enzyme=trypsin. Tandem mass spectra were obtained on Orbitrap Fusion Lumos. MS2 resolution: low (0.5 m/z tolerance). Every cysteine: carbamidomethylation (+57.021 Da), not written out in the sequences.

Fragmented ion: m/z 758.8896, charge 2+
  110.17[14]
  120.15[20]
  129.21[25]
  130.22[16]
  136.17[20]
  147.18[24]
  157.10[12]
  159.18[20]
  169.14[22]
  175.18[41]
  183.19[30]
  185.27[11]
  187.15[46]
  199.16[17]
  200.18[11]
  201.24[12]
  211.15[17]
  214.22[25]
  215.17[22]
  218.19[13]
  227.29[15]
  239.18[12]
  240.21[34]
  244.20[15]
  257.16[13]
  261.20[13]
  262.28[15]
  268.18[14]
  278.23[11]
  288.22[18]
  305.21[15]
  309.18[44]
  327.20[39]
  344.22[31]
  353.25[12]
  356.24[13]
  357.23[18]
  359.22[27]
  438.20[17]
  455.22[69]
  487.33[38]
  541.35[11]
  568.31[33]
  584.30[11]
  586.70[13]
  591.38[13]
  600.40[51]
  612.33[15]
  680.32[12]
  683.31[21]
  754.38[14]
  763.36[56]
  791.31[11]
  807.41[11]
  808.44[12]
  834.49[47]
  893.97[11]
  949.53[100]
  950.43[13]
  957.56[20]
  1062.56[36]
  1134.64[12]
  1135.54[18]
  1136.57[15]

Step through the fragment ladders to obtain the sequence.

The precursor m/z of 758.8896 at charge 2+ translates to a neutral mass of 1515.765 Da.

y series from the C-terminal end, starting value H2O + H+ (19.018):
y1 175.18: +156.16 = R
y2 288.22: +113.04 = L/I
y3 359.22: +71.00 = A
y4 487.33: +128.11 = K/Q
y5 600.40: +113.07 = L/I
y6 763.36: +162.96 = Y
y7 834.49: +71.13 = A
y8 949.53: +115.04 = D
y9 1062.56: +113.03 = L/I
Going from the last y ion to the whole peptide (MH+): 454.21 = an open gap

b ions in order from the N-terminus, measured from a proton (1.007):
b2 199.16: +198.15 = possibly P + T, or V + V (order not shown)
b3 327.20: +128.04 = K/Q
b4 455.22: +128.02 = K/Q
b5 568.31: +113.09 = L/I
b6 683.31: +115.00 = D
b7 754.38: +71.07 = A

Sequence with mass gaps: <gap 198.15>(K/Q)(K/Q)LDAYL(K/Q)ALR. Mass does not tell L from I, so L stands for either.

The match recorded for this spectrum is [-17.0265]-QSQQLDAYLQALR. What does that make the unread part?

198.15: [-17.0265]-QS, 198.064 by calculation
Peptide mass: 1515.768 Da (calculated).

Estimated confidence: confident
Interpreted peaks:
y1 175.18
y2 288.22
y3 359.22
y4 487.33
y5 600.40
y6 763.36
y7 834.49
y8 949.53
y9 1062.56
b2 199.16
b3 327.20
b4 455.22
b5 568.31
b6 683.31
b7 754.38
y1-H2O 157.10
b3-H2O 309.18
b4-NH3 438.20
immonium Y 136.17
y8 M+1 950.43